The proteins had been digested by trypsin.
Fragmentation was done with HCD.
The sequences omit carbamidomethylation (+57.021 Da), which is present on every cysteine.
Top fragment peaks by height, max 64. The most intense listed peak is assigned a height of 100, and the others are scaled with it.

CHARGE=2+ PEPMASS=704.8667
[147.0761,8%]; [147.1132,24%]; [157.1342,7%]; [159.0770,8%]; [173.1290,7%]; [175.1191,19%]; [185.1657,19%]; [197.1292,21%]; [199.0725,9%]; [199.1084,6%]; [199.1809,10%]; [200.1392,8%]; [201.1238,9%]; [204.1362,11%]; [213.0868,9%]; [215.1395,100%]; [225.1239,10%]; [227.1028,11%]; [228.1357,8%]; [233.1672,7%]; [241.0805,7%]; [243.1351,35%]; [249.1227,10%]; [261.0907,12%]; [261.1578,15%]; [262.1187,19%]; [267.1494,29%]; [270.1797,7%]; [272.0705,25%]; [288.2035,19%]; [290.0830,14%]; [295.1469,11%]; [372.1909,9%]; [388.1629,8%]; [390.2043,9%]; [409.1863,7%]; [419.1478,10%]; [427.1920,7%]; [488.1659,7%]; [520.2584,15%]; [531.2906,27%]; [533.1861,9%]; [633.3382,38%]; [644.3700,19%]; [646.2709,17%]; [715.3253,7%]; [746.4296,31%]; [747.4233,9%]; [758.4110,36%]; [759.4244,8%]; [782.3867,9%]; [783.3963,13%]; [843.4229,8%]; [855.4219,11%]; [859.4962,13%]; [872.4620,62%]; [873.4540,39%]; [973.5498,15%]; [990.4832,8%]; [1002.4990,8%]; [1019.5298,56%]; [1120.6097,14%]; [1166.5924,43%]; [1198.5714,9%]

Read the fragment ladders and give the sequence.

With a charge of 2+, the precursor at m/z 704.8667 amounts to 1407.719 Da as a neutral molecule.

Starting from water plus a proton (19.018), the y series reads from the C-terminus:
y1 175.1191: +156.1013 = R
y2 288.2035: +113.0844 = L/I
y4 531.2906: +243.0871 = a gap consistent with D + Q, or E + N, or G + W
y5 644.3700: +113.0794 = L/I
y6 758.4110: +114.0410 = N
y7 872.4620: +114.0510 = N
y8 1019.5298: +147.0678 = F
y9 1166.5924: +147.0626 = F
Step from the final y ion to the whole peptide (MH+): 242.13 = a gap consistent with E + L/I, or K + N

b ions: N-terminus first, starting mass one proton (1.007):
b2 243.1351: +242.1278 = a gap consistent with E + L/I, or K + N
b3 390.2043: +147.0692 = F

Result: <gap 242.1278>FFNNL<gap 243.0871>LR, incomplete where a mass is shown. I and L are not distinguished.

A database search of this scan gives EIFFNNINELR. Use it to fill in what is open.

The gap of 242.1278 is EI, calculated 242.127.
The gap of 243.0871 is NE, calculated 243.086.
Calculated mass 1407.715 Da; observed 1407.719 Da.

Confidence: high, 99%
Peak annotations:
175.1191  y1
200.1392  int(NI-CO)
215.1395  a2
225.1239  b2-H2O
228.1357  int(NI)
243.1351  b2
262.1187  int(FN)
267.1494  int(FF-CO)
288.2035  y2
295.1469  int(FF)
372.1909  b3-H2O
390.2043  b3
409.1863  int(FFN)
531.2906  y4
644.3700  y5
758.4110  y6
855.4219  y7-NH3
872.4620  y7
1002.4990  y8-NH3
1019.5298  y8
1166.5924  y9